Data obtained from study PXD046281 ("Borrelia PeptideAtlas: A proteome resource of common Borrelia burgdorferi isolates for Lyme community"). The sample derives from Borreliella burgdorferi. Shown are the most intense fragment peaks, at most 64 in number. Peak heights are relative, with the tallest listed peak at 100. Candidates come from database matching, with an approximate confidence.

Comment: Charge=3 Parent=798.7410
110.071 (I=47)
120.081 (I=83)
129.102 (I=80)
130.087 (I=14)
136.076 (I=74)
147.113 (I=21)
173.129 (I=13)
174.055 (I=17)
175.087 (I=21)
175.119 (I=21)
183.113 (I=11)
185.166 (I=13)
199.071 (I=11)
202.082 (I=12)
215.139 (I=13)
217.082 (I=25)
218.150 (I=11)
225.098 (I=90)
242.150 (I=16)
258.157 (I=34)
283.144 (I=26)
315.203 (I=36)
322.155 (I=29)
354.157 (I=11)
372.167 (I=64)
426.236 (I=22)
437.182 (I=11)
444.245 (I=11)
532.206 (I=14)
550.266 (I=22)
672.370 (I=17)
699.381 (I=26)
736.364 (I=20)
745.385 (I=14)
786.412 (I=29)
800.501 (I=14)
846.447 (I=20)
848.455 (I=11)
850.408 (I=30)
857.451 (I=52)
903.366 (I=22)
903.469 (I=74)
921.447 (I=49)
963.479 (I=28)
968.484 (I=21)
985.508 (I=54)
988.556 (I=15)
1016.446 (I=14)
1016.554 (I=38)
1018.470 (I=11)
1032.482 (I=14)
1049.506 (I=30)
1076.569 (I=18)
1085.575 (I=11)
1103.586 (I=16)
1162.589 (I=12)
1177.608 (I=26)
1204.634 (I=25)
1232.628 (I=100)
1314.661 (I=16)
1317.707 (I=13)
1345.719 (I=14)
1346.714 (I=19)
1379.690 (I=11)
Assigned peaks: 120.081 is immonium F | 175.119 is y1 | 258.157 is a2 | 322.155 is y2 | 437.182 is y3 | 550.266 is y4 | 672.370 is y6-CH4SO | 699.381 is b6 | 736.364 is y6 | 786.412 is y7-CH4SO | 846.447 is b7 | 850.408 is y7 | 857.451 is y8-CH4SO | 903.469 is b8 | 921.447 is y8 | 985.508 is y9-CH4SO | 988.556 is a9 | 1016.554 is b9 | 1032.482 is y9-NH3 | 1049.506 is y9 | 1085.575 is b10-H2O | 1103.586 is b10 | 1162.589 is y10 | 1204.634 is a11 | 1232.628 is b11 | 1314.661 is y12-CH4SO | 1317.707 is a12 | 1345.719 is b12 | 1346.714 is b12 isotope
Peptide matches:
* ERLVSNFGLSEIQANSVLDM(ox)R [99%]
Formula: C101H168N30O35S | Monoisotopic mass: 2393.2009 Da | Mass error: +0.1 ppm | Cleavages seen: 14 of 20 | Measured neutral mass: 2393.201 Da